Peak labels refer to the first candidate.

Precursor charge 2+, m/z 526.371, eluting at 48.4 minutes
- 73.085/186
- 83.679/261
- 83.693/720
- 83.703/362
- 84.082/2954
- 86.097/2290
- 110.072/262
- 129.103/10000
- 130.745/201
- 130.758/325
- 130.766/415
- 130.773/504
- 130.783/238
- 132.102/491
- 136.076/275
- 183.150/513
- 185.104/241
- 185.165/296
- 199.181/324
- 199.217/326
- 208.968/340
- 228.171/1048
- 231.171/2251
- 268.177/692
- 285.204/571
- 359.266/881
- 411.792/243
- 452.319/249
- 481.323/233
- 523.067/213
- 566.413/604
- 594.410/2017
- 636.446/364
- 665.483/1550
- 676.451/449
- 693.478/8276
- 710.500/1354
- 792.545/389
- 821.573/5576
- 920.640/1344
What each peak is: 84.082 -> K-NH3 immonium, 86.097 -> L/I immonium, 132.102 -> y(1), 228.171 -> int VK, 231.171 -> y(2), 268.177 -> b(2)-NH3, 285.204 -> b(2), 359.266 -> y(3), 481.323 -> b(4), 566.413 -> a(5), 594.410 -> b(5), 636.446 -> int PVIVKV, 665.483 -> a(6), 676.451 -> b(6)-NH3, 693.478 -> b(6), 821.573 -> b(7), 920.640 -> b(8)
Match: KRPVIVKVL
Posterior probability: 99%
PTMs: none
Calculated monoisotopic mass: 1050.7277 Da
Backbone bonds with an ion: 6 of 8
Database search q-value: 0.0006
Taxon: Homo sapiens
Neutral mass: 1050.727 Da
Order not fixed by the main ion series: K1-R2, P3-V4

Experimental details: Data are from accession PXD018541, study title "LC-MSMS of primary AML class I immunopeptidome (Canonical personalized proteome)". The analysed material came from Homo sapiens. Sample conditions: material: leukemic blasts; clinical group: acute myeloid leukemia; extract: MHC class I peptides. No protease was used to prepare these peptides. The data come from Q Exactive HF.